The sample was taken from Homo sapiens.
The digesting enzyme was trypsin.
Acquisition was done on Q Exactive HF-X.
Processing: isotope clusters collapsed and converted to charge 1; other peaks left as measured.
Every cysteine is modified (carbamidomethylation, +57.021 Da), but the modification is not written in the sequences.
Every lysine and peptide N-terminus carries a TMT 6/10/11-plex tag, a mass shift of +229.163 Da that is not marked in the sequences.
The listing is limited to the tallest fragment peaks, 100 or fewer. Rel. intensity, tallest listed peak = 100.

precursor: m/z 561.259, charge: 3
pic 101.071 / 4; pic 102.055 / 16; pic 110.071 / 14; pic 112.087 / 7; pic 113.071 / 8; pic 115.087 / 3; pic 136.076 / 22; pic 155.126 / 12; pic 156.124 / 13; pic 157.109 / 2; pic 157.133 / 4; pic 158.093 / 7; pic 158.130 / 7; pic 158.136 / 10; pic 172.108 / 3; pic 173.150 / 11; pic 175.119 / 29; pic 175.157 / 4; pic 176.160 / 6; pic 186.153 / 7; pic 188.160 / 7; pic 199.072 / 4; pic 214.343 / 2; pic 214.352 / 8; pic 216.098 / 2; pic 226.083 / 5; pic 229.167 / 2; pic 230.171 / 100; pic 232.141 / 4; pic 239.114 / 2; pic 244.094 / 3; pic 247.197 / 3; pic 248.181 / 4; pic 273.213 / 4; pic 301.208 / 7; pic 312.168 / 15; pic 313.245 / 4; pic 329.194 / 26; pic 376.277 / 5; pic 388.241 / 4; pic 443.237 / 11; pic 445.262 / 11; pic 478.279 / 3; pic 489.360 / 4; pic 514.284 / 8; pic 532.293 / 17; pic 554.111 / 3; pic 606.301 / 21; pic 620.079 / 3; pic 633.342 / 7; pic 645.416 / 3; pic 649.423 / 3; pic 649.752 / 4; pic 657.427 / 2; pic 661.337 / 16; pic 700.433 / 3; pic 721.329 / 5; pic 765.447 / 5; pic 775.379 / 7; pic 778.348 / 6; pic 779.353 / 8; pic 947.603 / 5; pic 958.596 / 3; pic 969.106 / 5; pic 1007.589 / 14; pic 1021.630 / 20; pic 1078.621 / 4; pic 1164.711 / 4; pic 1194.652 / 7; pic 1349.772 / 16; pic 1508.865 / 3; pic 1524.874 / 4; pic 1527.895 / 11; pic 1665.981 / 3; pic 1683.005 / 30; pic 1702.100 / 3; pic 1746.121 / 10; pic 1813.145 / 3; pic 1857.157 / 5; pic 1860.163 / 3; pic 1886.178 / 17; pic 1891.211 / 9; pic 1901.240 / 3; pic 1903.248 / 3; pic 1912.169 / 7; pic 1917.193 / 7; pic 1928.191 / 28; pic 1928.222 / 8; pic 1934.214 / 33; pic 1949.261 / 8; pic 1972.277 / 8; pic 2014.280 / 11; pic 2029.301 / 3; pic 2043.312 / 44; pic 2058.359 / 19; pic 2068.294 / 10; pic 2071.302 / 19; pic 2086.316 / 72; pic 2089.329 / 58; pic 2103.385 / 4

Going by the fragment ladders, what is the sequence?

Converting the precursor at m/z 561.259 (3+) to neutral mass gives 1680.755 Da.

Reading the y ions from the C-terminus, with water plus a proton (19.018) as the start:
y1 175.119: +156.101 = R
y2 232.141: +57.022 = G
y3 329.194: +97.053 = P
y4 443.237: +114.043 = N
y5 606.301: +163.064 = Y
y6 721.329: +115.028 = D
y7 778.348: +57.019 = G
Delta (MH+ - last y): 903.41 = an unread stretch

b ions, from the N-terminus, starting at a proton (1.007):
b1 301.208: +300.201 = A with the terminal +229.16
b2 388.241: +87.033 = S
b3 445.262: +57.021 = G
b4 532.293: +87.031 = S
b5 661.337: +129.044 = E
b6 775.379: +114.042 = N

From b 775.379, y 778.348 and the neutral mass: 129.04 = E

The match is the peptide ASGSENEGDYNPGR. Its calculated mass is 1680.754 Da.

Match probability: 0.99
Ion assignments:
- imm(E), 102.055
- imm(R-17), 112.087
- imm(Y), 136.076
- y1-18, 157.109
- y1-17, 158.093
- y1, 175.119
- cleaved tag, 230.171
- y2, 232.141
- a1, 273.213
- b1, 301.208
- y3-17, 312.168
- y3, 329.194
- b2, 388.241
- y4, 443.237
- b3, 445.262
- b4-18, 514.284
- b4, 532.293
- y5, 606.301
- a5, 633.342
- b5, 661.337
- y6, 721.329
- b6, 775.379
- y7, 778.348